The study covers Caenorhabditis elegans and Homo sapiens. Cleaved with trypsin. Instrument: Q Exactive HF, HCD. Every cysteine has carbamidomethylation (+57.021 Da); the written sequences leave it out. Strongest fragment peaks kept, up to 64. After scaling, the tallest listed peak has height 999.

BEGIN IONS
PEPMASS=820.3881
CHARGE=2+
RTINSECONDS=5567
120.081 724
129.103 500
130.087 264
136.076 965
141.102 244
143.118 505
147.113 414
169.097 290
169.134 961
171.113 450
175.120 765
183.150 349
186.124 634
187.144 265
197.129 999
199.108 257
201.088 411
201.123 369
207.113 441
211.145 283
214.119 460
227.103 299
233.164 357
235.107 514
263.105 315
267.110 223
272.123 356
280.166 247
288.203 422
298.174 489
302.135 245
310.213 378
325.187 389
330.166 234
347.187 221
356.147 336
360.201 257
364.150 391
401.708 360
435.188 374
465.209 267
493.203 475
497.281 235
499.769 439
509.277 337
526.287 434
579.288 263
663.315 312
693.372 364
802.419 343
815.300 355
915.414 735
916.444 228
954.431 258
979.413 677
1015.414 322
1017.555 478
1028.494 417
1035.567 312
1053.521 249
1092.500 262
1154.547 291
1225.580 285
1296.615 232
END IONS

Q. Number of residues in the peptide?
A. Residue count: 14.

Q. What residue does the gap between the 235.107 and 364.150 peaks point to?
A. The match is glutamate (E): gap 129.043, residue mass 129.043.

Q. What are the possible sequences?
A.
1. YAEALIGEQDM(+15.99)DLR | confident, 99%

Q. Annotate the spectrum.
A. imm. Y = 136.076, y1 = 175.120, y8-CH4SO = 915.414, y8 = 979.413, b2 = 235.107, a2 = 207.113, y2 = 288.203, y9-CH4SO = 1028.494, b3 = 364.150, b4 = 435.188, y9 = 1092.500

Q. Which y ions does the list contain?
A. y1, y2, y8 and y9.

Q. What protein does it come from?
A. Proteasome component Ecm29 N-terminal domain-containing protein (ecps-1, Q18983, Caenorhabditis elegans), residues 493 to 506.

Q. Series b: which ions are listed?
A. b2, b3 and b4.